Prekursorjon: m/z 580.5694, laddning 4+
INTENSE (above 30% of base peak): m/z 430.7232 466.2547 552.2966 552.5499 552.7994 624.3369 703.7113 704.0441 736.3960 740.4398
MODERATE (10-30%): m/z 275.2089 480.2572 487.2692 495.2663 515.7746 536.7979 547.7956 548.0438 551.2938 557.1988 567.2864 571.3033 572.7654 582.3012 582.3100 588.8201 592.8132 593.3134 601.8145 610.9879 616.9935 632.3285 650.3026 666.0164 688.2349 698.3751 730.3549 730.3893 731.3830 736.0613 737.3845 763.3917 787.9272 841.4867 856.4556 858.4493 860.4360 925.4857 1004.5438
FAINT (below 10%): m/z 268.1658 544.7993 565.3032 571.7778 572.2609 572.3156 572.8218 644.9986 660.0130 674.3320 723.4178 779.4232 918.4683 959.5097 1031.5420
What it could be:
#1 LPLFHHLDVAATYTPRPDKK (99%)
Modified residues: none | Mass error: -2.2 ppm | Explained intensity: 58% | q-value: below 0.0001 | Precursor neutral mass: 2318.248 Da | Stretches of unproven order: A11-T12, P15-D18
Fragment assignments: y2 at 275.21 | b8++ at 487.27 | internal-PLFH at 495.27 | b9++ at 536.80 | y19++++ at 552.30 | y19++++ 13C at 552.55 | y19++++ 13C2 at 552.80 | y15+++ at 571.30 | b10++ at 572.32 | b10++ 13C at 572.82 | y10++ at 588.82 | y16+++ at 616.99 | y11++ at 624.34 | internal-PLFHH at 632.33 | y17+++ at 666.02 | y18+++ at 703.71 | y18+++ 13C at 704.04 | y6-NH3 at 723.42 | y13++ at 731.38 | y19+++ at 736.06 | y19+++ 13C at 736.40 | y6 at 740.44 | y14++ at 787.93 | y7 at 841.49 | y15++ at 856.46 | y8 at 1004.54

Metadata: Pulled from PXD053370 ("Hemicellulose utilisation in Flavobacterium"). The sample was taken from Flavobacterium sp. F52. Sample details: strain: DSM2064 (UW101); material: whole cells; medium: minimal A medium with xyloglucan. Protein cleavage by trypsin. Note that the instrument was Orbitrap Fusion.